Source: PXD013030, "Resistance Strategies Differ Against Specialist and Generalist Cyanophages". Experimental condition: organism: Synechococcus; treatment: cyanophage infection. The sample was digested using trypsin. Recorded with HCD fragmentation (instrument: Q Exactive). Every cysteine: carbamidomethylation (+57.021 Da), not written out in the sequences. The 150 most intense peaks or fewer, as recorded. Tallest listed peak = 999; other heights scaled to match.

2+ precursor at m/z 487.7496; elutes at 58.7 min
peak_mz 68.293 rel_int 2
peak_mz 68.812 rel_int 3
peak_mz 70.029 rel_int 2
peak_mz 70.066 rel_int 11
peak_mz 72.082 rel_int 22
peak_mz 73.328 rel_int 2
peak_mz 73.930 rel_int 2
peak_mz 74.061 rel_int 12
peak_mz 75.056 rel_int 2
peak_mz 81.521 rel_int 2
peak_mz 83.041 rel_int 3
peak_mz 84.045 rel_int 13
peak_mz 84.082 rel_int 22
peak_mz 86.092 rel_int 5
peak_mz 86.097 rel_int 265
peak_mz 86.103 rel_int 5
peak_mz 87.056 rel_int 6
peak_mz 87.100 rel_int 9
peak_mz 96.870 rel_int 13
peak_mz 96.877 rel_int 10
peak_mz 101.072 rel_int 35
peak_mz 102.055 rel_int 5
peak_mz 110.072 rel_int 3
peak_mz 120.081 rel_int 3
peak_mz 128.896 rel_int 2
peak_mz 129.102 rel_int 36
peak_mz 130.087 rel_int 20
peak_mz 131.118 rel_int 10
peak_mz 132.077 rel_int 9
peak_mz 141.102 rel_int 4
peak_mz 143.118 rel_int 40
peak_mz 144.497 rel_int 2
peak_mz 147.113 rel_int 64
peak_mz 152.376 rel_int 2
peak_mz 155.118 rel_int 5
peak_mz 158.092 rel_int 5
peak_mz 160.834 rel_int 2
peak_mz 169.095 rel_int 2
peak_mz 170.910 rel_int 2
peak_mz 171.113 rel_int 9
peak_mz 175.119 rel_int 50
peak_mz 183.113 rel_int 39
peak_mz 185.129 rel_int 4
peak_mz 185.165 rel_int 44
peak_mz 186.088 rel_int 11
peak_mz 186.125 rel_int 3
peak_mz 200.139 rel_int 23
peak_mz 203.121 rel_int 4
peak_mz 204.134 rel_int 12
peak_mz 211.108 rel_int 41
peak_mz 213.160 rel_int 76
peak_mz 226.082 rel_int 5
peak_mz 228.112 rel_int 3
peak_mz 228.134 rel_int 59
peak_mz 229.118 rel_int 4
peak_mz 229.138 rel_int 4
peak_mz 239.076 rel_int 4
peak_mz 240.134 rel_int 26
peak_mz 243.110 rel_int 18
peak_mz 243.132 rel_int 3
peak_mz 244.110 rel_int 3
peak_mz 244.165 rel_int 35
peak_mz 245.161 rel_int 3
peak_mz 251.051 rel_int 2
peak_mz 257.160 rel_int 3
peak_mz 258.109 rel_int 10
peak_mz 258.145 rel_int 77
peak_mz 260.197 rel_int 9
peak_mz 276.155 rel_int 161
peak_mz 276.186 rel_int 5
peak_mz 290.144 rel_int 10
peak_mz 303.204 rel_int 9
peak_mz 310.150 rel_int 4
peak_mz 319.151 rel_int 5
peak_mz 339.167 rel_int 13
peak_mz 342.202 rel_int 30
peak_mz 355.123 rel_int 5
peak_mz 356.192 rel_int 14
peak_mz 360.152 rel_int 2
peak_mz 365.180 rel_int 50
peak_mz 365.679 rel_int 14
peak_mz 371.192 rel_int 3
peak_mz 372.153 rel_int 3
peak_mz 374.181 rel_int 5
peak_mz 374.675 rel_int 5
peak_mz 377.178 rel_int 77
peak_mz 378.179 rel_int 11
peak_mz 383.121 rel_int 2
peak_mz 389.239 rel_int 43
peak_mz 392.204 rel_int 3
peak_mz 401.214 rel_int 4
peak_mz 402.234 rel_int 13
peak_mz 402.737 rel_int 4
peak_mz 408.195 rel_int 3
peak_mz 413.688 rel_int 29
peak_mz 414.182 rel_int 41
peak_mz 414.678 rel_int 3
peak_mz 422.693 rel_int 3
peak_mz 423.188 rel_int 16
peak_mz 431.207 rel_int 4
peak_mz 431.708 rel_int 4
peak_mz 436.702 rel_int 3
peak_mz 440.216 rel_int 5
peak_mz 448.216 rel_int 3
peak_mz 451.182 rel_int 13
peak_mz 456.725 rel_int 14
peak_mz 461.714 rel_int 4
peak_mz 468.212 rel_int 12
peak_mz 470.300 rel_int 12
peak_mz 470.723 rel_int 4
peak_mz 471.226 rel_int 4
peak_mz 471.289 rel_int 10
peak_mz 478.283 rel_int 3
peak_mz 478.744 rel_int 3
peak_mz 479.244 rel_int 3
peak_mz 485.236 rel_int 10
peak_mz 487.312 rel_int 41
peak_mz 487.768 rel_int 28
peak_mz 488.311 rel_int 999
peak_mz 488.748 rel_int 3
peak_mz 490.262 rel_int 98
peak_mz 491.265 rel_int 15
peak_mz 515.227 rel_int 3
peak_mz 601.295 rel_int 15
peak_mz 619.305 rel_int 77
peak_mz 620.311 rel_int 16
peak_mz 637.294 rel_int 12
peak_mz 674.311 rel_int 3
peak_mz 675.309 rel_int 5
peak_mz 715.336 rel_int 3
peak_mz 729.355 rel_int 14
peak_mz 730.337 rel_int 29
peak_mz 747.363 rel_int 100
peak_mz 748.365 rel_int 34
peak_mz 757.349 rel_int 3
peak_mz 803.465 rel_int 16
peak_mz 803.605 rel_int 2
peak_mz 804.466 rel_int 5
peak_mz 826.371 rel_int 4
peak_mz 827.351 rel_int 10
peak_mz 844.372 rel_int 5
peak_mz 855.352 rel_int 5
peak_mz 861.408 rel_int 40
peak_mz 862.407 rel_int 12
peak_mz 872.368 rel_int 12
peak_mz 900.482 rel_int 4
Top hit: LNQELSDR, secure
Modifications: none
Calculated monoisotopic mass: 973.4829 Da
Precursor mass error: +1.8 ppm
Share of listed intensity explained: 35%
Bonds covered: 7 of 7
Observed mass: 973.485 Da
Order not fixed by the main ion series: none
Annotated peaks:
mz,ion
84.05,E-H2O immonium
86.10,L/I immonium
87.06,N immonium
87.10,L/I immonium M+1
101.07,Q immonium
102.06,E immonium
158.09,y1-NH3
175.12,y1
200.14,a2
211.11,b2-NH3
228.13,b2
229.14,b2 M+1
243.11,internal-NQ
243.13,internal-EL
258.11,internal-QE
290.14,y2
339.17,b3-NH3
356.19,b3
360.15,y3-NH3
365.18,y6-H2O^2+
365.68,y6-H2O^2+ M+1
371.19,internal-QEL
372.15,internal-NQE
374.18,y6^2+
377.18,y3
378.18,y3 M+1
422.69,y7-NH3^2+
431.21,y7^2+
431.71,y7^2+ M+1
468.21,b4-NH3
478.74,parent-H2O^2+
479.24,parent-H2O^2+ M+1
485.24,b4
490.26,y4
491.27,y4 M+1
601.30,y5-H2O
619.31,y5
620.31,y5 M+1
729.36,y6-H2O
730.34,y6-NH3
747.36,y6
748.37,y6 M+1
844.37,y7-NH3
861.41,y7
862.41,y7 M+1